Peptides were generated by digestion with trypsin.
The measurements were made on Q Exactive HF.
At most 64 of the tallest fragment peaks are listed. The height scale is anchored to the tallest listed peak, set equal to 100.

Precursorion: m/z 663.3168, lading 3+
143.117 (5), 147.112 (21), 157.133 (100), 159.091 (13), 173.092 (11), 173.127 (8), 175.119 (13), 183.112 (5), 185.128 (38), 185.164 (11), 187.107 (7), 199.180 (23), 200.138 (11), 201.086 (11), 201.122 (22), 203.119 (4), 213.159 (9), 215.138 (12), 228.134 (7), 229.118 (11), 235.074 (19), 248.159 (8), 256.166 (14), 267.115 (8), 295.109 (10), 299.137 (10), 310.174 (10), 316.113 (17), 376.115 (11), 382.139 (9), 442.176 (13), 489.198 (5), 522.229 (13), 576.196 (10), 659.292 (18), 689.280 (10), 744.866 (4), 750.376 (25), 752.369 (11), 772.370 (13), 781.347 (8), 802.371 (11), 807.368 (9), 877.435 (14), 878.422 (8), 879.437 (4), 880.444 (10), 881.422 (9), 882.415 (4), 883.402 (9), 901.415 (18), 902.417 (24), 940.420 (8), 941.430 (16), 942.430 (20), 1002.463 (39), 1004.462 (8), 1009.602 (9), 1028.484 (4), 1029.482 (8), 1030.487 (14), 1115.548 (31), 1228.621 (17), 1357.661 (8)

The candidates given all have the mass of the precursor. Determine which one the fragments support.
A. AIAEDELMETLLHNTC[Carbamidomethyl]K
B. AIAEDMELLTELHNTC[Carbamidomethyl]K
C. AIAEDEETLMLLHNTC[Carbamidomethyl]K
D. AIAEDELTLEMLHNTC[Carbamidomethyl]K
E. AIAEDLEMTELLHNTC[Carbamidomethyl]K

Selected: B, AIAEDMELLTELHNTC[Carbamidomethyl]K. Matched fragment ions of the b and y series: 11 for A, 14 for B, 9 for C, 9 for D and 10 for E.

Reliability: 0.90
Fragment ions:
157.133	a2+
1002.463	y8+
185.128	b2+
1115.548	y9+
902.417	y15++
147.112	y1+
659.292	y5+
901.415	y7+
316.113	internal-AED
1228.621	y10+
256.166	b3+
522.229	y4+
772.370	y6+
215.138	internal-LT
201.086	internal-AE
802.371	y13++
173.092	internal-AE-CO
376.115	internal-EDM
883.402	y7-H2O+
1357.661	y11+
489.198	internal-DMEL
744.866	y12++